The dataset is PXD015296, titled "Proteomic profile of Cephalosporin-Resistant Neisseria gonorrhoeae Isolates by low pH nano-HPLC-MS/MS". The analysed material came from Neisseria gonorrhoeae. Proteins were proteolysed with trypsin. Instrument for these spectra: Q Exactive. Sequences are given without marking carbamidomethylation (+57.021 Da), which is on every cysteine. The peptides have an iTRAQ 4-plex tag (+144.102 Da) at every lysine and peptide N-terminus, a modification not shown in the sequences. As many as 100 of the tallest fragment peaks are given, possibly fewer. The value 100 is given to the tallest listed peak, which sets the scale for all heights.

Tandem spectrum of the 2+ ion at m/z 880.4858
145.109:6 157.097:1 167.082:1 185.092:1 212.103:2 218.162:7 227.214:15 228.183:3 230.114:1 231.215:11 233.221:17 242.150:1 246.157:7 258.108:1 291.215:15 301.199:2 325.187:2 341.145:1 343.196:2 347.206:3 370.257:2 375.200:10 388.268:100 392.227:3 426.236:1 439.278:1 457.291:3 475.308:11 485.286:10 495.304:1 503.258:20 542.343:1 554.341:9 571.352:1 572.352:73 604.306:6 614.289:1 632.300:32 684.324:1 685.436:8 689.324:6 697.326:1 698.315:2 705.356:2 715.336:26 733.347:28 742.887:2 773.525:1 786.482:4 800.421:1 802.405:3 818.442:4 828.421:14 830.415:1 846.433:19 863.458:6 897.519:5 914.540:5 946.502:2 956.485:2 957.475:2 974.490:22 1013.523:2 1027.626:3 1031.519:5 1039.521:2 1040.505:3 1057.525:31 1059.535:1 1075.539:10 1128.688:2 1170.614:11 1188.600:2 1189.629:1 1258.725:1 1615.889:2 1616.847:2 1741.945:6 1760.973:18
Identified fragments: y1 = 291.215 | y2 = 388.268 | y4 = 572.352 | y5 = 685.436 | y6 = 786.482 | y7 = 914.540 | y8 = 1027.626 | b1 = 246.157 | b2 = 375.200 | b3 = 503.258 | b4 = 632.300 | b5 = 733.347 | b6 = 846.433 | b7 = 974.490 | b8 = 1075.539 | y2-H2O = 370.257 | y3-H2O = 457.291 | y4-H2O = 554.341 | y7-NH3 = 897.519 | b4-H2O = 614.289 | b5-H2O = 715.336 | b6-H2O = 828.421 | b7-H2O = 956.485 | b8-H2O = 1057.525 | b9-H2O = 1170.614 | a1 = 218.162 | a2 = 347.206 | a4 = 604.306 | a5 = 705.356 | a6 = 818.442 | a7 = 946.502 | PS-CO internal = 157.097 | PS-H2O internal = 167.082 | PS internal = 185.092 | QT-H2O internal = 212.103 | QT internal = 230.114 | LQ internal = 242.150 | EQ internal = 258.108 | TLQ-H2O internal = 325.187 | TLQ internal = 343.196 | whole tag = 145.109
Candidate: TEQETLQTIPSPK (firm)
Modifications: only the fixed ones | Calculated monoisotopic mass: 1758.9607 Da | Error: -2.1 ppm | Explained intensity: 77% | Cleavages seen: 11 of 12 | Source protein: Endonuclease (E8M63_08865, A0A1D3HUB4) | Protein positions: 275-287 | Measured neutral mass: 1758.957 Da | Residues whose order the peaks leave open: P10-S11